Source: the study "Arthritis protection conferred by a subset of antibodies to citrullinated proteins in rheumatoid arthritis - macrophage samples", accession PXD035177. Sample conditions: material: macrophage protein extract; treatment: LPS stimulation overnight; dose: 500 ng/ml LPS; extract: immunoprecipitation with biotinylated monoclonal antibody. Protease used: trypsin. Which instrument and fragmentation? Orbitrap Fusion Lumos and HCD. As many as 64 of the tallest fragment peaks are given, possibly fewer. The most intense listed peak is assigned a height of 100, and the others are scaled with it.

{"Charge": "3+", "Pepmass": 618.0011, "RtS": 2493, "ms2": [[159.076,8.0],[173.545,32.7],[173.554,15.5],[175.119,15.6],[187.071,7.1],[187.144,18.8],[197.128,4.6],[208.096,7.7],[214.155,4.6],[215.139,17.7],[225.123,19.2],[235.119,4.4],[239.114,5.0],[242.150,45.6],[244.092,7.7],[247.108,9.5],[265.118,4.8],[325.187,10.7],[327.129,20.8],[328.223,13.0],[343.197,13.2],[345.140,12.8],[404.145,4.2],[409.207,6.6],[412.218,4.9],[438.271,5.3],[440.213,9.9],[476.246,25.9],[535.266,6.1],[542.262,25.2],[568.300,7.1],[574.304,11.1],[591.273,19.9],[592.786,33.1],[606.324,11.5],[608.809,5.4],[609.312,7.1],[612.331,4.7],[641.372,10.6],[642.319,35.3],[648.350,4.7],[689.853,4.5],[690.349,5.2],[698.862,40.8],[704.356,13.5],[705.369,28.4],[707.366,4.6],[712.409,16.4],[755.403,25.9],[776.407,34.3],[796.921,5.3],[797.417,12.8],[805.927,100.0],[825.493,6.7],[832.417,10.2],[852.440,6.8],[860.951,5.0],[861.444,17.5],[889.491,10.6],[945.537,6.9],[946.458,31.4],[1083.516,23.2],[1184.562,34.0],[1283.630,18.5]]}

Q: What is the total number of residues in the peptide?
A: 16 amino acid residues.

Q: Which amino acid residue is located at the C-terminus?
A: The residue is arginine (R).

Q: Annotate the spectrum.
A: 175.119 is y1, 476.246 is y4, 591.273 is y5, 704.356 is y6, 832.417 is y7, 946.458 is y8, 1083.516 is y9, 542.262 is y9(2+), 1184.562 is y10, 592.786 is y10(2+), 1283.630 is y11, 642.319 is y11(2+), 698.862 is y12(2+), 755.403 is y13(2+), 805.927 is y14(2+), 242.150 is b2, 343.197 is b3, 689.853 is y12-H2O(2+), 690.349 is y12-NH3(2+), 796.921 is y14-H2O(2+), 797.417 is y14-NH3(2+), 860.951 is y15-H2O(2+), 861.444 is y15-NH3(2+), 225.123 is b2-NH3, 325.187 is b3-H2O, 438.271 is b4-H2O, 214.155 is a2, 612.331 is precursor-NH3(3+), 187.144 is internal-TL-CO, 197.128 is internal-TL-H2O, 215.139 is internal-TL, 239.114 is internal-TH, 328.223 is internal-TLI

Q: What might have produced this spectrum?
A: LQTLIVTHNQLDSVDR [high]

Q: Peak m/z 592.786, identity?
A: m/z 592.786 corresponds to y10(2+), i.e. the last 10 residues (THNQLDSVDR), charge 2+.

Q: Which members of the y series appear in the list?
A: y1, y4, y5, y6, y7, y8, y9, y10, y11, y12, y13 and y14.

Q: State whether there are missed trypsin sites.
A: Zero.